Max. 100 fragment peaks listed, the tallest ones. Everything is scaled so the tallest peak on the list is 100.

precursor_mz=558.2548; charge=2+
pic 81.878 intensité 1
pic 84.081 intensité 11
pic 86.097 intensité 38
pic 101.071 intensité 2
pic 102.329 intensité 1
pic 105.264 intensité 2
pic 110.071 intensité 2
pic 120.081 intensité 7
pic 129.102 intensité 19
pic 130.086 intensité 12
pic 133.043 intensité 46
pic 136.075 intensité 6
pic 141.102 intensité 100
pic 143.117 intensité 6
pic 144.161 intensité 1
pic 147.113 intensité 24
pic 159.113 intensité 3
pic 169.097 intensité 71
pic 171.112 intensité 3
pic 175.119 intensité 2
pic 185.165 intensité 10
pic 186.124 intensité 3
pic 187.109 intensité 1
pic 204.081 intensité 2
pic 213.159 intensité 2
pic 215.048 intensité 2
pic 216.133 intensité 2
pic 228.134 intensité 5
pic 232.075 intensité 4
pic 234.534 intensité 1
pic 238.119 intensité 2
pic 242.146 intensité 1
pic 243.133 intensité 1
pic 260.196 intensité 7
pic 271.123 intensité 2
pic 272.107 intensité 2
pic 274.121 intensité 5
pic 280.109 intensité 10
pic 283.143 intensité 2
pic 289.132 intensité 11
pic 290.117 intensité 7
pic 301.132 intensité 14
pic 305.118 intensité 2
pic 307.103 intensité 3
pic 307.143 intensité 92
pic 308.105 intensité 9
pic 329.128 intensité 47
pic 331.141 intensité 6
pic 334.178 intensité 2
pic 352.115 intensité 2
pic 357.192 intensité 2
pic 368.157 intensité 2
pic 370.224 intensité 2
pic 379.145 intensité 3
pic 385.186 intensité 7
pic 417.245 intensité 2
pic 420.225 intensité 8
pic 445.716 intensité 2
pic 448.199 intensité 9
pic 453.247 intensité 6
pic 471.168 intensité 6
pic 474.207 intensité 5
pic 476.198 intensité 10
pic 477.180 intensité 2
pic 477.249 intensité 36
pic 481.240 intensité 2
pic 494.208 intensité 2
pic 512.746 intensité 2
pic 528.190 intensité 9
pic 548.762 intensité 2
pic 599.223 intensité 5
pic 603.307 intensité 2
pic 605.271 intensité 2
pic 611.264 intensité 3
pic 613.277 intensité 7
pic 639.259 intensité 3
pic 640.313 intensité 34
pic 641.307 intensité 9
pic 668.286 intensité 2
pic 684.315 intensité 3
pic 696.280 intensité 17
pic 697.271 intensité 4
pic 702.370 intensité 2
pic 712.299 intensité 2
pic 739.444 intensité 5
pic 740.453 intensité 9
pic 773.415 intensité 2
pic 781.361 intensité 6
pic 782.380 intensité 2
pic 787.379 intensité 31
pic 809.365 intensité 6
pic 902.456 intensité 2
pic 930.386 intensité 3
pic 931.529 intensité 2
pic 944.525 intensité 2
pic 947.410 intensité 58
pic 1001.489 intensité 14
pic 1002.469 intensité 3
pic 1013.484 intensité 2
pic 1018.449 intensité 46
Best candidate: PAC(+57.02)FYGIC(+57.02)K
How sure: very strong, 99%
Modifications: carbamidomethylation on C3 and carbamidomethylation on C8
Elemental formula: C50H74N12O13S2
Mass error: +1.0 ppm
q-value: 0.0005
Protein match: EGF-like domain-containing protein (PSYICH_LOCUS3499, A0A9P0G6Z4)
Taxon: Psylliodes chrysocephalus
Precursor neutral mass: 1114.495 Da
Order not fixed by the main ion series: none
Peaks accounted for: {"84.081": "imm K-17", "86.097": "imm L/I", "120.081": "imm F", "129.102": "y1-18", "130.086": "y1-17", "133.043": "imm C(cam)", "136.075": "imm Y", "141.102": "a2", "143.117": "int(GI-28)", "147.113": "y1", "169.097": "b2", "171.112": "int(GI)", "204.081": "int(AC(+57.02)-28)", "232.075": "int(AC(+57.02))", "274.121": "int(IC(+57.02))", "280.109": "int(C(+57.02)F-28)", "289.132": "y2-18", "290.117": "y2-17", "301.132": "a3", "307.143": "y2", "308.105": "int(C(+57.02)F)", "329.128": "b3", "331.141": "int(GIC(+57.02))", "334.178": "int(YGI)", "379.145": "int(AC(+57.02)F)", "420.225": "y3", "448.199": "a4", "471.168": "int(C(+57.02)FY)", "474.207": "y7^2", "476.198": "b4", "477.249": "y4", "494.208": "int(YGIC(+57.02))", "528.190": "int(C(+57.02)FYG)", "611.264": "a5", "639.259": "b5", "640.313": "y5", "668.286": "a6", "696.280": "b6", "787.379": "y6", "809.365": "b7", "930.386": "y7-17", "947.410": "y7", "1018.449": "y8"}

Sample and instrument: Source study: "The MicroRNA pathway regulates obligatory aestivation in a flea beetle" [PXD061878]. Sample source (organism): Psylliodes chrysocephalus. Whole bodies of four females pooled, urea/thiourea extraction, chloroform/methanol precipitation, trypsin digestion in RapiGest, C18 StageTip cleanup; nano-LC reversed phase on Q Exactive HF, data-dependent top-10 HCD, label-free quantification in MaxQuant. Sample details: material: whole body, adult females (pool of 4). The digest was prepared with trypsin. Peptides were fragmented with HCD.